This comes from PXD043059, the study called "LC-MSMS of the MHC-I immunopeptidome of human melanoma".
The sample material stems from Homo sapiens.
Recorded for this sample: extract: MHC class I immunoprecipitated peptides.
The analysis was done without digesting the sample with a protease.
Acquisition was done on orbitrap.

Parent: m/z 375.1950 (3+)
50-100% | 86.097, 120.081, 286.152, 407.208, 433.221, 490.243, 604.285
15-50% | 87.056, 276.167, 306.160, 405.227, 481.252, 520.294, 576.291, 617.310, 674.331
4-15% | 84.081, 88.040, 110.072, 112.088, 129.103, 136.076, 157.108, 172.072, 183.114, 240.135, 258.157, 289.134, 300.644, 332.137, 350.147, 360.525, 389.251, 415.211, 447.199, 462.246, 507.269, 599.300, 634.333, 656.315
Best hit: REFGNLTRM
Estimated probability: 0.99
Other possibilities: none close
PTMs: none | Chemical formula: C47H78N16O14S | Theoretical neutral mass: 1122.5604 Da | Precursor error: +2.5 ppm | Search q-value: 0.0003 | Source protein: Cytochrome b-c1 complex subunit 8 (UQCRQ, O14949) | Protein positions: 3-11
Ion assignments: imm. L/I at 86.10, imm. N at 87.06, imm. R-17 at 112.09, imm. F at 120.08, internal-GN at 172.07, a2 at 258.16, b2 at 286.15, y2-17 at 289.13, y2 at 306.16, a3 at 405.23, y3 at 407.21, b3-18 at 415.21, b3 at 433.22, a4 at 462.25, b4 at 490.24, y4 at 520.29, a5 at 576.29, b5 at 604.29, y5-17 at 617.31, y5 at 634.33, y6-17 at 674.33